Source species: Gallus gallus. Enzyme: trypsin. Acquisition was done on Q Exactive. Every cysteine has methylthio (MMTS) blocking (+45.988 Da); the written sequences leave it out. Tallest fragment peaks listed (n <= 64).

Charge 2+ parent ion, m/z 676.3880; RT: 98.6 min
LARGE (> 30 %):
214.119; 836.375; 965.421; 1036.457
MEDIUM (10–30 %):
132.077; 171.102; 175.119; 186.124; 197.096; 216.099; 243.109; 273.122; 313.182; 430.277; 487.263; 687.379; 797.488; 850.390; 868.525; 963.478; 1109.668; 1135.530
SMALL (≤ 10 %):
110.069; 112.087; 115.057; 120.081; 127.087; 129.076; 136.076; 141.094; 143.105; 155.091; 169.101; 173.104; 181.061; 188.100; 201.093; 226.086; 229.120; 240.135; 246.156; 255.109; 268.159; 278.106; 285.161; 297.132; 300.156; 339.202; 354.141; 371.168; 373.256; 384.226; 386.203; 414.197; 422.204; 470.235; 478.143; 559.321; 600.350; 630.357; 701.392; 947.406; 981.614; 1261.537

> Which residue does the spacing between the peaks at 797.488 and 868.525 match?
The spacing comes out at 71.037. That corresponds to alanine (A), residue mass 71.037.

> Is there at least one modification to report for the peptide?
Negative.

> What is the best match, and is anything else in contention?
NQAGLAPVIDVVR (99%)

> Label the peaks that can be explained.
  112.09 imm R-NH3
  175.12 y1
  243.11 b2
  354.14 b4-NH3
  371.17 b4
  373.26 y3
  797.49 y7
  868.53 y8
  981.61 y9
  1109.67 y11
Probably mixed in: VNVAECGAEALAR, 2+, precursor 674.82. Ions: b2 214.12, y2 246.16, b4 384.23, y4 430.28, y5 559.32, y6 630.36, y7 687.38, y8 836.38, y9 965.42, y10 1036.46, y11 1135.53